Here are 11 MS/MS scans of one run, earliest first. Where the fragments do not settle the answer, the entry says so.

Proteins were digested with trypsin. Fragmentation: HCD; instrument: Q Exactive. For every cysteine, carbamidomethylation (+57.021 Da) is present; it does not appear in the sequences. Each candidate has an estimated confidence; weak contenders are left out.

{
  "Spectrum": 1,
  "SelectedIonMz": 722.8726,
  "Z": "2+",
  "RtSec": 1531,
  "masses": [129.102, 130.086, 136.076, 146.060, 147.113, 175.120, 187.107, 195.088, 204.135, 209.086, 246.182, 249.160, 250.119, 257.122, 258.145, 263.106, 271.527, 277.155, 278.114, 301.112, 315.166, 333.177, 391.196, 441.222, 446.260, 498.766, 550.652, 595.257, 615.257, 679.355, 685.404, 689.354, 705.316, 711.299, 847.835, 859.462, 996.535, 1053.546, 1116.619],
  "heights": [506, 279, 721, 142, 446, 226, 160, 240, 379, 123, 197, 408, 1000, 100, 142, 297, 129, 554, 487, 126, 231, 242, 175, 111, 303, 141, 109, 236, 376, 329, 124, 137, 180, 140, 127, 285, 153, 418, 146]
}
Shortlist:
1. NYIGHGISNQNVK isolated at M+1 (99%)
Observed mass: 1443.731 Da (M+1 peak)
Order not fixed by the main ion series: N1-Y2, G6-I7, S8-N11
Fragment annotation: 147.113 (y1), 246.182 (y2), 689.354 (y6), 859.462 (y8), 996.535 (y9), 498.766 (y9^2), 1053.546 (y10), 278.114 (b2), 391.196 (b3), 129.102 (y1-H2O), 130.086 (y1-NH3), 250.119 (a2), 195.088 (internal-GH), 249.160 (internal-YI-CO), 258.145 (internal-GIS), 277.155 (internal-YI), 315.166 (internal-ISN), 136.076 (Imm-Y)

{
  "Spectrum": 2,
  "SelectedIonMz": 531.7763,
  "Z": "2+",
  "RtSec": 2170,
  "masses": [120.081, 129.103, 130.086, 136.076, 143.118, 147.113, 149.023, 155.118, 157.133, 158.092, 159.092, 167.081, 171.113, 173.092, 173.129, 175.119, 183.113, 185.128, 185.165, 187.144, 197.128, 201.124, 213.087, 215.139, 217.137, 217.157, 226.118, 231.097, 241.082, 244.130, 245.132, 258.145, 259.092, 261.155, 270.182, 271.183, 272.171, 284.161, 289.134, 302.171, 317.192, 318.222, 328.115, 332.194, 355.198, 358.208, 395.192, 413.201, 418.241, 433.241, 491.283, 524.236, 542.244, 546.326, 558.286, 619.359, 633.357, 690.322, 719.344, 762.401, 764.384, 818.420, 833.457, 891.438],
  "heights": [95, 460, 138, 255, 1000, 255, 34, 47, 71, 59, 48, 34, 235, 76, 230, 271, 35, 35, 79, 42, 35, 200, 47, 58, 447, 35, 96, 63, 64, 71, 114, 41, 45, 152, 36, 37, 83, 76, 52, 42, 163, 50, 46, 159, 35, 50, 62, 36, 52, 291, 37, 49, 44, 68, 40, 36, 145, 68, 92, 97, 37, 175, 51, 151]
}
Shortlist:
1. GIEESLTANK isolated at M+1 (99%)
Observed mass: 1061.538 Da (M+1 peak)
Order not fixed by the main ion series: G1-I2
Fragment annotation: 147.113 (y1), 261.155 (y2), 332.194 (y3), 433.241 (y4), 546.326 (y5), 633.357 (y6), 762.401 (y7), 891.438 (y8), 171.113 (b2), 129.103 (y1-H2O), 130.086 (y1-NH3), 244.130 (y2-NH3), 143.118 (a2), 284.161 (internal-SLT-H2O), 302.171 (internal-SLT)

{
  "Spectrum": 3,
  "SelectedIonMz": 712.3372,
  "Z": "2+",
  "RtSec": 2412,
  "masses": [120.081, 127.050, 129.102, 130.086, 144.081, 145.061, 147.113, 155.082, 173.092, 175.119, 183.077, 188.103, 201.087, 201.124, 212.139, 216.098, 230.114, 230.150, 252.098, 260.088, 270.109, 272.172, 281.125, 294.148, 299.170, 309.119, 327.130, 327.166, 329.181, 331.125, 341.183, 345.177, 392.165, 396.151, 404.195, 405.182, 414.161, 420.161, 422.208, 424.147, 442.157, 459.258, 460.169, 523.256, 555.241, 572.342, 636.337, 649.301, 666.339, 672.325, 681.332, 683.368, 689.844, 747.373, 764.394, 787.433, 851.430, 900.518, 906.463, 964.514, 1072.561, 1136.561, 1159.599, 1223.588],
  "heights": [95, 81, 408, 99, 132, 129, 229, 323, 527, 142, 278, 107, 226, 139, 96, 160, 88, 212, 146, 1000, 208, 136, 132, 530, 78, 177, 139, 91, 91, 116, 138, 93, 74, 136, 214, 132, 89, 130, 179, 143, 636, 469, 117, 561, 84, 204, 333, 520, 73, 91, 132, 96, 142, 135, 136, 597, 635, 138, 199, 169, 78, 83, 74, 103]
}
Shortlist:
1. EASGDISQITQM(ox)K (75%)
2. anything else (25%)
Observed mass: 1422.660 Da
Fragment annotation: 147.113 (y1), 294.148 (y2), 422.208 (y3), 523.256 (y4), 636.337 (y5), 764.394 (y6), 851.430 (y7), 964.514 (y8), 1136.561 (y10), 1223.588 (y11), 201.087 (b2), 460.169 (b5), 129.102 (y1-H2O), 130.086 (y1-NH3), 230.150 (y2-CH4SO), 404.195 (y3-H2O), 405.182 (y3-NH3), 459.258 (y4-CH4SO), 572.342 (y5-CH4SO), 747.373 (y6-NH3), 787.433 (y7-CH4SO), 900.518 (y8-CH4SO), 1072.561 (y10-CH4SO), 1159.599 (y11-CH4SO), 183.077 (b2-H2O), 270.109 (b3-H2O), 327.130 (b4-H2O), 442.157 (b5-H2O), 555.241 (b6-H2O), 173.092 (a2), 127.050 (internal-SG-H2O), 145.061 (internal-SG), 188.103 (internal-SQ-CO), 201.124 (internal-IS), 216.098 (internal-SQ), 230.114 (internal-TQ), 260.088 (internal-SGD), 329.181 (internal-ISQ), 331.125 (internal-ASGD)

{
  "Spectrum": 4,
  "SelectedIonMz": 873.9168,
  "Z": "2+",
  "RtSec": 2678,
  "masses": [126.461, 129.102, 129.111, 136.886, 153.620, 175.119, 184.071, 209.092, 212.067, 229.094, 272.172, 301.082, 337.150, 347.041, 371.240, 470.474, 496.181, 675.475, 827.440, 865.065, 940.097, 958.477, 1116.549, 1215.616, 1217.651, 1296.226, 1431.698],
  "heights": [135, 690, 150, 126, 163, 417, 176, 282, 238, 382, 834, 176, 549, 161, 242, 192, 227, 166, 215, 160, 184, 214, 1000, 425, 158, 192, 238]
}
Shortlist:
1. NNSGGTVGTMNNEVVPR isolated at M+1 (99%)
Observed mass: 1745.819 Da (M+1 peak)
Order not fixed by the main ion series: S3-T6, G8-T9, N11-V14
Fragment annotation: 175.119 (y1), 272.172 (y2), 371.240 (y3), 827.440 (y7), 958.477 (y8), 1116.549 (y10), 1215.616 (y11), 229.094 (b2), 212.067 (b2-NH3)

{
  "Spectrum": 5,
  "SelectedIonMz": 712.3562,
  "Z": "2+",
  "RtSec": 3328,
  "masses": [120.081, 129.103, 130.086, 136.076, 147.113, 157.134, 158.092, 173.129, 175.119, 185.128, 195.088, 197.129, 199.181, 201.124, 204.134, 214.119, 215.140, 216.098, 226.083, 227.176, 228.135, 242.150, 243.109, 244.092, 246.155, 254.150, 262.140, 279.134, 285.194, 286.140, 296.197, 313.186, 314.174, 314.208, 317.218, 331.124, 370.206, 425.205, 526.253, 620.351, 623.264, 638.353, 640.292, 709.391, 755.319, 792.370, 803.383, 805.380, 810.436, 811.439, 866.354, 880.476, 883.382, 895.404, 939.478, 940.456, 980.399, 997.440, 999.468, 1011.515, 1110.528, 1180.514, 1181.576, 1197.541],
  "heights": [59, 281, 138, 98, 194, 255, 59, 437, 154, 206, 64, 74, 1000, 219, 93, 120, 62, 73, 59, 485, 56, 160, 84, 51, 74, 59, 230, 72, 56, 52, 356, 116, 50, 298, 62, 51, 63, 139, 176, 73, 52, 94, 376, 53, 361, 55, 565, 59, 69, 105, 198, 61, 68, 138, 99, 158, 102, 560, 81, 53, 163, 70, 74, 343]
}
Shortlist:
1. LLSLNQN(deam)NTYDK (90%)
2. LLSLNQNN(deam)TYDK (10%)
Observed mass: 1422.698 Da
Order not fixed by the main ion series: L4-N5
Fragment annotation for the leading candidate: 147.113 (y1), 262.140 (y2), 425.205 (y3), 526.253 (y4), 640.292 (y5), 755.319 (y6), 883.382 (y7), 1197.541 (y10), 227.176 (b2), 314.208 (b3), 129.103 (y1-H2O), 130.086 (y1-NH3), 623.264 (y5-NH3), 866.354 (y7-NH3), 980.399 (y8-NH3), 1180.514 (y10-NH3), 296.197 (b3-H2O), 199.181 (a2), 173.129 (internal-LS-CO), 201.124 (internal-LS), 216.098 (internal-NT), 228.135 (internal-LN), 243.109 (internal-NQ), 244.092 (internal-QN(deam)), 331.124 (internal-N(deam)NT), 136.076 (Imm-Y)

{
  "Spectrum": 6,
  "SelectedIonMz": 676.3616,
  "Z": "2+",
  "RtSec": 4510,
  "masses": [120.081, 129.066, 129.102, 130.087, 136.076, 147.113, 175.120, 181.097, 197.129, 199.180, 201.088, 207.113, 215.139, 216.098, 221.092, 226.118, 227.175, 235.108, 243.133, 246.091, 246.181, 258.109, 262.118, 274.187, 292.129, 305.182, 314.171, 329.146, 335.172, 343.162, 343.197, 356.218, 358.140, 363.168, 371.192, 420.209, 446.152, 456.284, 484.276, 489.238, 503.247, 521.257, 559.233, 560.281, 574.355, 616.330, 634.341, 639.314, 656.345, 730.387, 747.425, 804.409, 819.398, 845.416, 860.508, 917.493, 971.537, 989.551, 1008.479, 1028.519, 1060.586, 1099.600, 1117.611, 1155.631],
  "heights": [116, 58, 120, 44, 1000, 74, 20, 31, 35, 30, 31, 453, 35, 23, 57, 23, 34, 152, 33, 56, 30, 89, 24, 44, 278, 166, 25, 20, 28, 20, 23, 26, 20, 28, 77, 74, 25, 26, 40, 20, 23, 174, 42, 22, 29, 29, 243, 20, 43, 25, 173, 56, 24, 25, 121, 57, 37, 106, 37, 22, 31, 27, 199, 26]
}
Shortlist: no reliable match
Observed mass: 1350.709 Da

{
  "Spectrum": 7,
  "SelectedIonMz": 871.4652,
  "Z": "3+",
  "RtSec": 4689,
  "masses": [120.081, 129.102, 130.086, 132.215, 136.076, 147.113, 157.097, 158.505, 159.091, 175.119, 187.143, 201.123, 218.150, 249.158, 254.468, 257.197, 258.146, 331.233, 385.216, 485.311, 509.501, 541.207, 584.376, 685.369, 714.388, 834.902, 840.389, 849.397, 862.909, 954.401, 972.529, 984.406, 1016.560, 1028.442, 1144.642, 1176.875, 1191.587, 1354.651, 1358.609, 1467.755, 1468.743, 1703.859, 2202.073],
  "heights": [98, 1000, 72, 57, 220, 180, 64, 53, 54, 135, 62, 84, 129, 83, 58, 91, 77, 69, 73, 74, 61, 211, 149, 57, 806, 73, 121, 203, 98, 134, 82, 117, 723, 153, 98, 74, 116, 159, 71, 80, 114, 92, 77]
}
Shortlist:
1. KKEVVFDTDEYIKPGTTVETLAK isolated at M+1 (90%)
Observed mass: 2611.374 Da (M+1 peak)
Order not fixed by the main ion series: E3-V4, F6-E10, I12-K13, P14-T20
Fragment annotation: 147.113 (y1), 218.150 (y2), 331.233 (y3), 1016.560 (y10), 257.197 (b2), 129.102 (b2^2), 485.311 (b4), 584.376 (b5), 1191.587 (b10), 1354.651 (b11), 130.086 (y1-NH3), 201.123 (y2-NH3), 258.146 (internal-KE), 120.081 (Imm-F), 136.076 (Imm-Y)

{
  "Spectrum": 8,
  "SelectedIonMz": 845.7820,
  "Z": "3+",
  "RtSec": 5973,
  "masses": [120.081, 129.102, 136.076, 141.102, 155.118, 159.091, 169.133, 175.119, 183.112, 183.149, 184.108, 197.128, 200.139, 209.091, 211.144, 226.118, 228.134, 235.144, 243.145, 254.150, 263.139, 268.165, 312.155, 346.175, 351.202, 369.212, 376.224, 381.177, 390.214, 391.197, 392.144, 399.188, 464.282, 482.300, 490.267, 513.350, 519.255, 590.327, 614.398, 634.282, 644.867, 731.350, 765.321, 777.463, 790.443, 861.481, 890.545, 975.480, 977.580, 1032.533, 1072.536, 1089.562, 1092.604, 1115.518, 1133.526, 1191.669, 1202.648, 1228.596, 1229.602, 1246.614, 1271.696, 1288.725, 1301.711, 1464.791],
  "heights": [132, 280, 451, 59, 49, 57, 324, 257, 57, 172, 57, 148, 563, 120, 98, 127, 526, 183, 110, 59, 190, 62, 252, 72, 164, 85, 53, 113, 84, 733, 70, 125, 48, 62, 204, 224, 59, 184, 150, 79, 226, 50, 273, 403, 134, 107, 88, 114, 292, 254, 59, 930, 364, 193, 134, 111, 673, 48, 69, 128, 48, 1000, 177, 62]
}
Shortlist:
1. NKFEDMPIGTIPVDSIYTPIKR isolated at M+1 (99%)
Observed mass: 2534.324 Da (M+1 peak)
Order not fixed by the main ion series: N1-K2, P7-T10, P19-K21
Fragment annotation: 175.119 (y1), 513.350 (y4), 614.398 (y5), 777.463 (y6), 890.545 (y7), 977.580 (y8), 1092.604 (y9), 1191.669 (y10), 1288.725 (y11), 644.867 (y11^2), 243.145 (b2), 390.214 (b3), 519.255 (b4), 634.282 (b5), 765.321 (b6), 1133.526 (b10), 1246.614 (b11), 200.139 (y3-NH3^2), 1271.696 (y11-NH3), 226.118 (b2-NH3), 1115.518 (b10-H2O), 1228.596 (b11-H2O), 169.133 (internal-PV-CO), 183.149 (internal-PI-CO), 197.128 (internal-PV), 211.144 (internal-PI), 268.165 (internal-PIG), 312.155 (internal-PVD), 369.212 (internal-PIGT), 392.144 (internal-FED), 399.188 (internal-PVDS), 482.300 (internal-PIGTI), 120.081 (Imm-F), 136.076 (Imm-Y), 1229.602 (b11-H2O isotope)

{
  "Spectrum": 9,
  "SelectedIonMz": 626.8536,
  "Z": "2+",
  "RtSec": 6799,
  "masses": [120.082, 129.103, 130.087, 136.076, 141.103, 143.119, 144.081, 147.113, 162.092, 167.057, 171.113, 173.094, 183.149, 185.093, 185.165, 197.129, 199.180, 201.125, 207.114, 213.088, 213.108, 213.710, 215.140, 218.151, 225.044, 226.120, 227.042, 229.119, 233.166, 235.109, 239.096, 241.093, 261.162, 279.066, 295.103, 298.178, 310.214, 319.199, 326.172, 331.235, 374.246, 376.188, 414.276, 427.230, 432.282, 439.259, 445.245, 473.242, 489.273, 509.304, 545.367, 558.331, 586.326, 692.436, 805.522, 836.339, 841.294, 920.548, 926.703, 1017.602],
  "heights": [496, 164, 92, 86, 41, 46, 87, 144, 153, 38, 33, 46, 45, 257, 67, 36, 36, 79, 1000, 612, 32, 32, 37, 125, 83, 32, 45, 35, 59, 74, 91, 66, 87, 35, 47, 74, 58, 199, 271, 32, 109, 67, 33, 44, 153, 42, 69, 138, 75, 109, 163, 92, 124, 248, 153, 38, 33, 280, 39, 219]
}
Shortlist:
1. SFPDIFLLTAK isolated at M+1 (99%)
Observed mass: 1251.693 Da (M+1 peak)
Order not fixed by the main ion series: S1-F2
Fragment annotation: 147.113 (y1), 218.151 (y2), 319.199 (y3), 432.282 (y4), 545.367 (y5), 692.436 (y6), 805.522 (y7), 920.548 (y8), 1017.602 (y9), 509.304 (y9^2), 235.109 (b2), 129.103 (y1-H2O), 130.087 (y1-NH3), 201.125 (y2-NH3), 414.276 (y4-H2O), 207.114 (a2), 173.094 (internal-TA), 185.093 (internal-PD-CO), 197.129 (internal-LT-H2O), 213.088 (internal-PD), 215.140 (internal-LT), 229.119 (internal-DI), 233.166 (internal-IF-CO), 261.162 (internal-IF), 326.172 (internal-PDI), 374.246 (internal-IFL), 376.188 (internal-DIF), 473.242 (internal-FPDI), 489.273 (internal-DIFL), 586.326 (internal-PDIFL), 120.082 (Imm-F)

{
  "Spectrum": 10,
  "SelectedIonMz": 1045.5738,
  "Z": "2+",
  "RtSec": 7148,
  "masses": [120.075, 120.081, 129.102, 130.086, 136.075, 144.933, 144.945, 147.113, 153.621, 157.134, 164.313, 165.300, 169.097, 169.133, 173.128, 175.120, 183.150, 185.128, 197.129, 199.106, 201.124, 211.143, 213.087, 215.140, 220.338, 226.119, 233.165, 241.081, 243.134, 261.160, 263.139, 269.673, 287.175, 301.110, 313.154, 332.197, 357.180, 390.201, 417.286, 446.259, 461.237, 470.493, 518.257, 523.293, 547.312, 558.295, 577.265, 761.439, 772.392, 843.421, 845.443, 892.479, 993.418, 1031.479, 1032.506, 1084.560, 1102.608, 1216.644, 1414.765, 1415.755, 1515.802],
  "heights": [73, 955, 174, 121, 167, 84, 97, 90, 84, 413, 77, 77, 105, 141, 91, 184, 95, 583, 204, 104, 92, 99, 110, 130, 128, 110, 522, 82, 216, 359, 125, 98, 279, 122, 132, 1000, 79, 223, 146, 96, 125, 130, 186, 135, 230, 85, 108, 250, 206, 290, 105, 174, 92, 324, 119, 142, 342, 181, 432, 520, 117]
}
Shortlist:
1. AIFIETPTNPLMTITDIAK isolated at M+1 (98%)
Observed mass: 2089.133 Da (M+1 peak)
Order not fixed by the main ion series: A1-I2, I4-E5, P7-T8, T13-I14, D16-A18
Fragment annotation: 147.113 (y1), 446.259 (y4), 547.312 (y5), 761.439 (y7), 892.479 (y8), 1102.608 (y10), 1216.644 (y11), 1414.765 (y13), 1515.802 (y14), 185.128 (b2), 332.197 (b3), 1084.560 (b10), 129.102 (y1-H2O), 130.086 (y1-NH3), 201.124 (y2-NH3), 157.134 (a2), 183.150 (internal-PL-CO), 197.129 (internal-TI-H2O), 199.106 (internal-TP), 211.143 (internal-PL), 215.140 (internal-TI), 233.165 (internal-IF-CO), 243.134 (internal-IE), 261.160 (internal-IF), 390.201 (internal-FIE), 120.081 (Imm-F)

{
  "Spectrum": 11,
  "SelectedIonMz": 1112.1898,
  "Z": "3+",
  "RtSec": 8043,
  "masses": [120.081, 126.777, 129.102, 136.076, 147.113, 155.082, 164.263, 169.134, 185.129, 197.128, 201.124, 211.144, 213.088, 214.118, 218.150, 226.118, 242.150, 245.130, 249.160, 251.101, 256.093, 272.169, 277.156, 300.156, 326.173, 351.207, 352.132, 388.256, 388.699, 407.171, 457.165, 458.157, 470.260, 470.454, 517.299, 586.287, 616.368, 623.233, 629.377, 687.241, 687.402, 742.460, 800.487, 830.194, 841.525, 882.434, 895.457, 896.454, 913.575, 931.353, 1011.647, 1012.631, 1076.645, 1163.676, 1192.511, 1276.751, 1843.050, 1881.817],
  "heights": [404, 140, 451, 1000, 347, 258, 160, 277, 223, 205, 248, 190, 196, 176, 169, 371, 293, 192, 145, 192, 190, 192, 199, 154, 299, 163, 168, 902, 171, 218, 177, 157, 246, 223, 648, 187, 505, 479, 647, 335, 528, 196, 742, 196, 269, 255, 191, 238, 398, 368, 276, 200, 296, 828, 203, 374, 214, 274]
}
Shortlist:
1. YGMMGM(ox)PFPVEYGGSGTDYLSYIIAVEGLAK isolated at M+2 (50%)
2. YGMM(ox)GMPFPVEYGGSGTDYLSYIIAVEGLAK isolated at M+2 (35%)
3. YGM(ox)MGMPFPVEYGGSGTDYLSYIIAVEGLAK isolated at M+2 (5%)
Observed mass: 3333.548 Da (M+2 peak)
Fragment annotation for the leading candidate: 147.113 (y1), 218.150 (y2), 388.256 (y4), 517.299 (y5), 616.368 (y6), 687.402 (y7), 800.487 (y8), 913.575 (y9), 1076.645 (y10), 1163.676 (y11), 1276.751 (y12), 352.132 (b3), 931.353 (b8), 129.102 (y1-H2O), 201.124 (y2-NH3), 623.233 (b6-CH4SO), 1192.511 (b11-CH4SO), 169.134 (internal-PV-CO), 185.129 (internal-IA), 197.128 (internal-PV), 242.150 (internal-GLA), 245.130 (internal-PF), 249.160 (internal-YL-CO), 251.101 (internal-SY), 277.156 (internal-YL), 300.156 (internal-AVE), 326.173 (internal-PVE), 120.081 (Imm-F), 136.076 (Imm-Y)